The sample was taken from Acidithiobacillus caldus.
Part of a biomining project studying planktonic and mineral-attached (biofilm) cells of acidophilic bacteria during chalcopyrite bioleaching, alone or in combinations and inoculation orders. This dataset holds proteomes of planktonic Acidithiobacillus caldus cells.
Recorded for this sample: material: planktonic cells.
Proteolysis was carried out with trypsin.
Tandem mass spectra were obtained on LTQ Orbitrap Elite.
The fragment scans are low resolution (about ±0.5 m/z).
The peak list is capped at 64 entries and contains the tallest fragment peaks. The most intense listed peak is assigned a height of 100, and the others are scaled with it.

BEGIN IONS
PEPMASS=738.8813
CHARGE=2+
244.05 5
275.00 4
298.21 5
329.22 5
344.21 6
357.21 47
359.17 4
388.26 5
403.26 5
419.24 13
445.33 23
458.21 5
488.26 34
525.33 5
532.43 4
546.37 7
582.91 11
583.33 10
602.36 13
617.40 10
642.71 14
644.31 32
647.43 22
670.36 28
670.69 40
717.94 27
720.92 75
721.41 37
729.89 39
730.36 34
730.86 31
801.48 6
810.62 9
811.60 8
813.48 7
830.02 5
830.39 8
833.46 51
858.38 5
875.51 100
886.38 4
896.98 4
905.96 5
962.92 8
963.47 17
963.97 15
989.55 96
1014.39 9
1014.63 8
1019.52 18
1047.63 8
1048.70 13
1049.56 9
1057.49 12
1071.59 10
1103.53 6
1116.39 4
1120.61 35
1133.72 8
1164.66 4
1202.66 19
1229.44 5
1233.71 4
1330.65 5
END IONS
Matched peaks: {"b2": 244.05, "a3": 329.22, "b3": 357.21, "y3": 388.26, "y4": 445.33, "b4": 488.26, "y5": 546.37, "b5": 602.36, "y11^2": 617.40, "y6": 647.43, "prec-H2O^2": 729.89, "b7-NH3": 813.48, "b7": 830.39, "y8": 875.51, "y9": 989.55, "b9-H2O": 1014.63, "b10-H2O": 1071.59, "y10-NH3": 1103.53, "y10": 1120.61, "b11": 1202.66, "y11": 1233.71, "b12": 1330.65}
Rank 1: [Carbamyl]-SLIMNPMTTGLQK
Certainty: 85%
PTMs: carbamylation on the N-terminus
Molecular formula: C62H109N17O20S2
Error: +0.3 ppm
Share of listed intensity explained: 45%
Bond coverage: 10 of 12
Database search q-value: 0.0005
Observed mass: 1475.748 Da